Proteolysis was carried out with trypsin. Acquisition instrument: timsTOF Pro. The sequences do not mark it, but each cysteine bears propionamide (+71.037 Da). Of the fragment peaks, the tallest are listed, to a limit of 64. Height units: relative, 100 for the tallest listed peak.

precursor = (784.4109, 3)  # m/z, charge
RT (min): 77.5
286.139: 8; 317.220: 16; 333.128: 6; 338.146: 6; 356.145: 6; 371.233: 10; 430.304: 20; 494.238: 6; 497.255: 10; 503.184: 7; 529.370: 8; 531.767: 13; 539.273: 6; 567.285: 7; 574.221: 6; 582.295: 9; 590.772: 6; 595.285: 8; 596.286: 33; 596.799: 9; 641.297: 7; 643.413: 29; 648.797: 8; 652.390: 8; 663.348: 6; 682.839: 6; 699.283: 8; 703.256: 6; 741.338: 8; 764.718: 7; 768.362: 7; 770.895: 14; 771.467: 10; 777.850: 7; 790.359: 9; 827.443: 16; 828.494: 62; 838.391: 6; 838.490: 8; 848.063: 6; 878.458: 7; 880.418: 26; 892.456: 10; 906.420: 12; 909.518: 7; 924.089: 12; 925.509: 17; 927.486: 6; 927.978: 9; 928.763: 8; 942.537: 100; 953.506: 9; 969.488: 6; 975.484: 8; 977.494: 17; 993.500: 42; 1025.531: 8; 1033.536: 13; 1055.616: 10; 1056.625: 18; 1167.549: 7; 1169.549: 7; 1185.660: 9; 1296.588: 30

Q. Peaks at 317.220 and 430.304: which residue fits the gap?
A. gap=113.084; residue=leucine or isoleucine (L/I); residue mass=113.084

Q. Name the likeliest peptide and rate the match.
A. N(+0.98)GLLTEHNICEINGQNVIGLK
Conf.: 0.95

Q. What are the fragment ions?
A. 286.139 [b3+], 317.220 [y3+], 430.304 [y4+], 494.238 [EHNI internal], 497.255 [b9++], 529.370 [y5+], 643.413 [y6+], 648.797 [b11++], 771.467 [y7+], 828.494 [y8+], 880.418 [b8+], 925.509 [y9-NH3+], 942.537 [y9+], 975.484 [b9-H2O+], 993.500 [b9+], 1033.536 [y18++], 1055.616 [y10+], 1167.549 [b10+], 1296.588 [b11+]

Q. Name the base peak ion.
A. Ion: y9+. m/z: 942.537. Corresponds to the last 9 residues (NGQNVIGLK), charge 1+.

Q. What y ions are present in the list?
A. y3, y4, y5, y6, y7, y8, y9, y10 and y18.